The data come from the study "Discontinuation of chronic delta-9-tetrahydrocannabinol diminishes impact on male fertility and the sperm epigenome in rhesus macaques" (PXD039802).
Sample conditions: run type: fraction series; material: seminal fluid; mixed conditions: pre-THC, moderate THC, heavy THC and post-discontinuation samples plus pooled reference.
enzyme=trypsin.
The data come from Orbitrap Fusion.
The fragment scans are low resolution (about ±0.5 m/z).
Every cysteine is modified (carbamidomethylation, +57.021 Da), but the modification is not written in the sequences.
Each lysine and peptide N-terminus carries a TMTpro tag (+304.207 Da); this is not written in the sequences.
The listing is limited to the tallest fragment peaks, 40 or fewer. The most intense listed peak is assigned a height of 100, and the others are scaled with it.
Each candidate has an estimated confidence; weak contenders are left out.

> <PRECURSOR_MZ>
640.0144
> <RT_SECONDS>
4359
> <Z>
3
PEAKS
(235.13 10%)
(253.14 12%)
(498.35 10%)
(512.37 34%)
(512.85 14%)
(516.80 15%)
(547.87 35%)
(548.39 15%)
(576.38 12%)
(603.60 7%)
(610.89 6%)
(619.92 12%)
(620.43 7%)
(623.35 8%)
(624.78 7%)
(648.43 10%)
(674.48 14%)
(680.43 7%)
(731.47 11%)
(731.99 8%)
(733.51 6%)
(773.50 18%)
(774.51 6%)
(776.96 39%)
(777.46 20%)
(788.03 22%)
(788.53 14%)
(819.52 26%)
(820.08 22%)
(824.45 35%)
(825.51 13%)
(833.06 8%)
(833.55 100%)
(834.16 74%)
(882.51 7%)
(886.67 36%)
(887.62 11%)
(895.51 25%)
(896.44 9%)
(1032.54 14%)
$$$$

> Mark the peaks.
235.13 [y2-H2O], 253.14 [y2], 512.37 [b6^2], 516.80 [y10^2], 547.87 [b7^2], 576.38 [b8^2], 610.89 [b9-H2O^2], 619.92 [b9^2], 623.35 [y5], 648.43 [b10^2], 674.48 [b3], 680.43 [y6], 773.50 [b4], 774.51 [b4 isotope], 776.96 [b12^2], 824.45 [y8], 825.51 [y8 isotope], 833.55 [b13^2], 886.67 [b5], 887.62 [b5 isotope], 895.51 [y9], 896.44 [y9 isotope], 1032.54 [y10]

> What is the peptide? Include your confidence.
{"LQQVLHAGSGPCLPH": "99%"}

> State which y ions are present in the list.
y2, y5, y6, y8, y9 and y10.

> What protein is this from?
Serpin family F member 2 (SERPINF2, F7BTD3), residues 235 to 249; it is shared, with other genes numbering 1.